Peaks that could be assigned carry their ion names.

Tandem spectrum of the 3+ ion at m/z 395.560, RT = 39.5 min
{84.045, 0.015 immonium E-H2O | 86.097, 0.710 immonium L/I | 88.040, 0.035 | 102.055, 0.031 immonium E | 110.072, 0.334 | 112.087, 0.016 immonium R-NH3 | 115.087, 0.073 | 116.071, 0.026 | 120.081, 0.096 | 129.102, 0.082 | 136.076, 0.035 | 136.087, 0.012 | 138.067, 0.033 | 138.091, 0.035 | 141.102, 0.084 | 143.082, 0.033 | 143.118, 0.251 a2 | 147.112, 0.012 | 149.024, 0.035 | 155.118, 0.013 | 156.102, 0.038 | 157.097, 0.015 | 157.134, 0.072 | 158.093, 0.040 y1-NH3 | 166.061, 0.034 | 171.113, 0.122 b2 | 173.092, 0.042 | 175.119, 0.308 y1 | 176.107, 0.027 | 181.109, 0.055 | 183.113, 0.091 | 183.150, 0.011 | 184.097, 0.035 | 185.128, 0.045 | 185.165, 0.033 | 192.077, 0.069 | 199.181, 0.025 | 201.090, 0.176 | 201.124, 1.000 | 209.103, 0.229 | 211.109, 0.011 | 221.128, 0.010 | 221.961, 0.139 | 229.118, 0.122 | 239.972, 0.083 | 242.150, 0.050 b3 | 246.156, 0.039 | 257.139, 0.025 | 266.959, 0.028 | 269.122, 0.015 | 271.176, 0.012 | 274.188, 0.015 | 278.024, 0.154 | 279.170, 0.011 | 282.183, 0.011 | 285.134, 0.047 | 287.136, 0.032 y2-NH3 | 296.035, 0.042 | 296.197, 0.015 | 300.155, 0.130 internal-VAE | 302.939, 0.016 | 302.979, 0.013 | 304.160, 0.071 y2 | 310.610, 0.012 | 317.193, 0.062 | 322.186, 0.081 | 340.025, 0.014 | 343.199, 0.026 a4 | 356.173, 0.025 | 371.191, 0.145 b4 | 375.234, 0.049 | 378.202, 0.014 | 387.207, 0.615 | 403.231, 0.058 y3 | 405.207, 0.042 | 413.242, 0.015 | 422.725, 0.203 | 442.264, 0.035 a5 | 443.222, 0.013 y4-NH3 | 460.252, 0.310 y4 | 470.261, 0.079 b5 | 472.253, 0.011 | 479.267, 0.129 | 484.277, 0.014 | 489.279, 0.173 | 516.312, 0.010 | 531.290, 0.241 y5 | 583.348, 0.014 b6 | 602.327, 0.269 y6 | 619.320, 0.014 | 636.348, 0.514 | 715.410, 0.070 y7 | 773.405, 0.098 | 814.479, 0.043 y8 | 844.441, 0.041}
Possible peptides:
#1 AVAEVIAAGVER (confidence 0.99)
Mods: none; Explained intensity: 34%; Bond coverage: 10 of 11; From protein: Coproporphyrin III ferrochelatase (cpfC, Q0RH75); Location: 209-220; Taxon: Frankia alni; Precursor neutral mass: 1183.658 Da; Residues whose order the peaks leave open: A1-V2
Further peaks fit a co-eluting peptide: DLIAHFNTVR [z=3] - 229.118 [b2], 274.188 [y2], 375.234 [y3], 413.242 [b4], 489.279 [y4], 636.348 [y5], 773.405 [y6], 844.441 [y7]

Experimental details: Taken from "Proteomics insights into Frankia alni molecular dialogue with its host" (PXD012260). Sample organism: Frankia alni ACN14a. Experimental condition: strain: ACN14a. Enzyme: trypsin. Recorded on Q Exactive.